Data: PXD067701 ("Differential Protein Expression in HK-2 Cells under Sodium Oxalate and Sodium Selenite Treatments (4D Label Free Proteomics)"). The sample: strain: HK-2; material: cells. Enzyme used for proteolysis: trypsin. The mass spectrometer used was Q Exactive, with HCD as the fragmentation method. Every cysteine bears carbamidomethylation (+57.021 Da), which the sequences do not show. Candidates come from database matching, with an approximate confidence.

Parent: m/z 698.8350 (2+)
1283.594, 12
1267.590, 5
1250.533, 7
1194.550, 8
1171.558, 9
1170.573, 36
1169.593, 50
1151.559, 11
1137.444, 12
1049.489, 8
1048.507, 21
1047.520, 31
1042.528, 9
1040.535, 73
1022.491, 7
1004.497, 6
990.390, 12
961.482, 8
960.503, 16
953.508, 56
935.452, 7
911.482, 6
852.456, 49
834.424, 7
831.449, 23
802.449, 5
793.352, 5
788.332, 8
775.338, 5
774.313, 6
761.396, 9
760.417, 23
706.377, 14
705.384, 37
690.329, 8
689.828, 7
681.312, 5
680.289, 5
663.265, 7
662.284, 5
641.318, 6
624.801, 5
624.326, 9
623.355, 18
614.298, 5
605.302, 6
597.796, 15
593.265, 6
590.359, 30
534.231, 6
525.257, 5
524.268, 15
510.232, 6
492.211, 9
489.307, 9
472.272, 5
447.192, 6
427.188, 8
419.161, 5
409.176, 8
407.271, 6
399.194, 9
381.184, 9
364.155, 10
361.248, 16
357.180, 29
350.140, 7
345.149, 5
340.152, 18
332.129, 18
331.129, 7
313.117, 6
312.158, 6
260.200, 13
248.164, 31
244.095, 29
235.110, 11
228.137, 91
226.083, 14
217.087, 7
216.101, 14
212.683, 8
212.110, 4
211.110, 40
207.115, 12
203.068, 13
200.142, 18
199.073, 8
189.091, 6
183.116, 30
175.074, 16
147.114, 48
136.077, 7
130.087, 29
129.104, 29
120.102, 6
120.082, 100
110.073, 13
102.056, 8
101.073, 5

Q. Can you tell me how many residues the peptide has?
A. 12 residues long.

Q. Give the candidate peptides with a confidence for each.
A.
1. DSFSEAHSEFLK - 99%

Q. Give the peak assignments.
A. 102.06 [E immonium], 110.07 [H immonium], 120.08 [F immonium], 129.10 [y1-H2O], 130.09 [y1-NH3], 147.11 [y1], 175.07 [a2], 203.07 [b2], 260.20 [y2], 332.13 [b3-H2O], 350.14 [b3], 364.16 [int. FSE], 407.27 [y3], 419.16 [b4-H2O], 524.27 [y9(2+)], 597.80 [y10(2+)], 623.36 [y5], 641.32 [y11(2+)], 689.83 [prec-H2O(2+)], 690.33 [prec-NH3(2+)], 760.42 [y6], 774.31 [b7], 831.45 [y7], 960.50 [y8], 990.39 [b9], 1047.52 [y9], 1137.44 [b10], 1250.53 [b11]

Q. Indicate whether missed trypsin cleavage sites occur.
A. Count: 0.

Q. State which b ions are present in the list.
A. b2, b3, b7, b9, b10 and b11.

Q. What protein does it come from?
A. Protein disulfide-isomerase A3 (PDIA3, P30101), residues 162 to 173.

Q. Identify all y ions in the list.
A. y1, y2, y3, y5, y6, y7, y8, y9, y10 and y11.